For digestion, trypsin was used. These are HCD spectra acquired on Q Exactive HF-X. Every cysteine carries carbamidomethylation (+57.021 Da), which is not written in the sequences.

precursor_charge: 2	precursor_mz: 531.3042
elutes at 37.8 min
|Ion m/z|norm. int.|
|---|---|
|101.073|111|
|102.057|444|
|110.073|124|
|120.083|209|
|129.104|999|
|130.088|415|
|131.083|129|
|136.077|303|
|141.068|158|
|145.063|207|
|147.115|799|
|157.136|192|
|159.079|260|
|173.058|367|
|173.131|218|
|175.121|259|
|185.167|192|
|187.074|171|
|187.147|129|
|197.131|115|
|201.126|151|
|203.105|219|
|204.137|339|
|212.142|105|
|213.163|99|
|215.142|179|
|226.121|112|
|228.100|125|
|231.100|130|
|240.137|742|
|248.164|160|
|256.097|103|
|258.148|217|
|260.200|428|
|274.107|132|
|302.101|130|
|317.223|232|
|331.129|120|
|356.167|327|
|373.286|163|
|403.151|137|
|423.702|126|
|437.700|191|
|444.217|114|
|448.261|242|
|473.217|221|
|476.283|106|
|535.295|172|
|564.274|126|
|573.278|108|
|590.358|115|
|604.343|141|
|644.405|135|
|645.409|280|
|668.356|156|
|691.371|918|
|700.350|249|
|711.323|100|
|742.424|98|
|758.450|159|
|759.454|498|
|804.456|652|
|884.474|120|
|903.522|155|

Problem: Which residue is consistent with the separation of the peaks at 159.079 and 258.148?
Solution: Spacing 99.069 -> valine (V), residue mass 99.068.

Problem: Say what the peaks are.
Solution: [(147.115, "y1 +K"), (248.164, "y2 +T"), (476.283, "y4 +DI"), (604.343, "y5 +Q"), (691.371, "y6 +S"), (804.456, "y7 +L"), (903.522, "y8 +V"), (159.079, "b2 +GT"), (258.148, "b3 +V"), (129.104, "y1-H2O"), (130.088, "y1-NH3"), (141.068, "b2-H2O"), (240.137, "b3-H2O"), (131.083, "a2"), (331.129, "int. SQD"), (444.217, "int. LSQD"), (101.073, "immonium Q")]

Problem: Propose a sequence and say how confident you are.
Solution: GTVLSQDITK [0.99]
Apparently also in the isolation window: DGENGDVILK (2+, m/z 530.28): b2 173.058, y2 260.200, b3 302.101, y3 373.286, y6 644.405, y7 758.450